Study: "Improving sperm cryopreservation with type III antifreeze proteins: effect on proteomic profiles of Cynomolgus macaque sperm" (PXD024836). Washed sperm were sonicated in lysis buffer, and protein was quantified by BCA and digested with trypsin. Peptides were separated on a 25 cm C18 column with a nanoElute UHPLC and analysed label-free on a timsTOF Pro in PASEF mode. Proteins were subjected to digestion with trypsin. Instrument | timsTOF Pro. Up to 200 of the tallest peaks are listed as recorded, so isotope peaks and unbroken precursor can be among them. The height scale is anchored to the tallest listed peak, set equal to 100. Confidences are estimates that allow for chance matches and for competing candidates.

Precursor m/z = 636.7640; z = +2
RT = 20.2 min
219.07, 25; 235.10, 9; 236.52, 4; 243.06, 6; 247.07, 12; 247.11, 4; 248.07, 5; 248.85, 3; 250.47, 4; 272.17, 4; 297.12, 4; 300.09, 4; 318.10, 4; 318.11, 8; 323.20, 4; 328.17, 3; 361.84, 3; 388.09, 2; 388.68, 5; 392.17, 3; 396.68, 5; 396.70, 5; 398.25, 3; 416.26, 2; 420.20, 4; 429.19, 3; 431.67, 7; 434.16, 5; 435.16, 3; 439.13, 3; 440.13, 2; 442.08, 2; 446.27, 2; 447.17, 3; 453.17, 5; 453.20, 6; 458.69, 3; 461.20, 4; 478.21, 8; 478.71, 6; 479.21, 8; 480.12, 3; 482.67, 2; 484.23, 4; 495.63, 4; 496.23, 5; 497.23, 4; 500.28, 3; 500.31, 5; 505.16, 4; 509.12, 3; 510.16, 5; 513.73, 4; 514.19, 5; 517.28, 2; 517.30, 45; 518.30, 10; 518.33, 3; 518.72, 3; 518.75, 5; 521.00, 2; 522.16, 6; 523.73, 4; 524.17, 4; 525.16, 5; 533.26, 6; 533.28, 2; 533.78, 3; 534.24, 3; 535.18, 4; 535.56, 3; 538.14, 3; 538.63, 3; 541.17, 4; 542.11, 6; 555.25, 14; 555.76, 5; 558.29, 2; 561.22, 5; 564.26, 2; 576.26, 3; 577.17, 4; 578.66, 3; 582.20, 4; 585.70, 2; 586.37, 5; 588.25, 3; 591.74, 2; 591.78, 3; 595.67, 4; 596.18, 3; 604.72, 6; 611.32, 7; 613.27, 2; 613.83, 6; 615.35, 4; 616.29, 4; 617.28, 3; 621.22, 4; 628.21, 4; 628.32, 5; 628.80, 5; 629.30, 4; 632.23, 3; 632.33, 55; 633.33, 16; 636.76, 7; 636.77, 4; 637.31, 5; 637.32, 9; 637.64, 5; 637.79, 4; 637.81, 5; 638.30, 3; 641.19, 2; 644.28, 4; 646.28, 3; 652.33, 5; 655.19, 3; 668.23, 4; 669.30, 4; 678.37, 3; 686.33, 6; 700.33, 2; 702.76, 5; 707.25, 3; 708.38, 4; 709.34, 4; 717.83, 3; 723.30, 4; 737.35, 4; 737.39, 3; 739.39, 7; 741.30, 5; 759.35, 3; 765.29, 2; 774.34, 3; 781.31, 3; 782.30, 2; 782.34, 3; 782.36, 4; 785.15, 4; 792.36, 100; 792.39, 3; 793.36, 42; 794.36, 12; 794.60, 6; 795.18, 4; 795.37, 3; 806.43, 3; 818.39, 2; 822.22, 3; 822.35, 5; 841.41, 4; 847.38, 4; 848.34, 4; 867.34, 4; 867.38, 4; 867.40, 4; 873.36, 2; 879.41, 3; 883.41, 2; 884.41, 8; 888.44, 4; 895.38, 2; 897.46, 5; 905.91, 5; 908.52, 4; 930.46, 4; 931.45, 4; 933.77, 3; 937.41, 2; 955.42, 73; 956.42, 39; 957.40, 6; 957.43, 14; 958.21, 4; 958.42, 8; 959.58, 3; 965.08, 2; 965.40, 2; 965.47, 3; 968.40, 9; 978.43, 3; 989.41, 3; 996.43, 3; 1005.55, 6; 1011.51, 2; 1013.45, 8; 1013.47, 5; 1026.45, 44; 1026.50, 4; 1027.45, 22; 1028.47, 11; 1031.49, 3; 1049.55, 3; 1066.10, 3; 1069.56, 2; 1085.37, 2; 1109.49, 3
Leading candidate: DMAYC(cam)DTQLR
Match confidence: 0.99
Molecular formula: C51H81N15O19S2; Monoisotopic mass: 1271.5275 Da; Precursor error: -11.0 ppm; Cleavages seen: 6 of 9; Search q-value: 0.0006
Assigned peaks:
* 416.26 = y3
* 517.30 = y4
* 632.33 = y5
* 792.36 = y6
* 396.68 = y6^2
* 955.42 = y7
* 478.21 = y7^2
* 1026.45 = y8
* 513.73 = y8^2
* 247.07 = b2
* 318.11 = b3
* 641.19 = b5
* 398.25 = y3-H2O
* 500.28 = y4-NH3
* 937.41 = y7-H2O
* 219.07 = a2
* 510.16 = internal AYC(cam)D
* 478.71 = y7^2 13C
* 518.30 = y4 13C
* 633.33 = y5 13C
* 793.36 = y6 13C
* 794.36 = y6 13C2
* 795.37 = y6 13C3
* 956.42 = y7 13C
* 957.43 = y7 13C2
* 1027.45 = y8 13C